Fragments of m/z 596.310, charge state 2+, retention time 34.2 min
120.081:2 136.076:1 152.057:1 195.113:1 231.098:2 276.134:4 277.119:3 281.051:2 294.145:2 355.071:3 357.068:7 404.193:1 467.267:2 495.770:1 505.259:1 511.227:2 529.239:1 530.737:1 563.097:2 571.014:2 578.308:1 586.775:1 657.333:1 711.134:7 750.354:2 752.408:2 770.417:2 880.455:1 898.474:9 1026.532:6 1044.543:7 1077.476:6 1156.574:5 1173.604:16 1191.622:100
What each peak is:
* 120.081 = imm. F
* 231.098 = a2
* 276.134 = y2-H2O
* 277.119 = y2-NH3
* 294.145 = y2
* 404.193 = y3-H2O
* 467.267 = y7++
* 505.259 = b8-NH3++
* 511.227 = b4-H2O
* 529.239 = b4
* 657.333 = b5
* 752.408 = b6-H2O
* 770.417 = b6
* 898.474 = b7
* 1026.532 = b8
Peptide: EENRKLQQF
Conf.: very strong
Mods: none | Molecular formula: C51H82N16O17 | Calculated mass: 1190.6044 Da | Intensity explained: 19% | Bond coverage: 6 of 8 | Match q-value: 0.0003 | Organism: Homo sapiens | Precursor neutral mass: 1190.605 Da | Residues whose order the peaks leave open: N3-R4

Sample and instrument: The sample analysed here came from Homo sapiens. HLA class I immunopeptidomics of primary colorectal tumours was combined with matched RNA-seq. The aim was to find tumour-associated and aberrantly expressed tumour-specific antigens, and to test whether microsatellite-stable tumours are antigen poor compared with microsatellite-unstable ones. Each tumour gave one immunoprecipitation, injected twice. Conditions of this sample: material: primary tumor tissue (large intestine); clinical group: colorectal adenocarcinoma; extract: HLA class I peptides (W6/32 immunoprecipitation). The workflow contained no protease digestion step. Spectra were acquired on Orbitrap Ascend.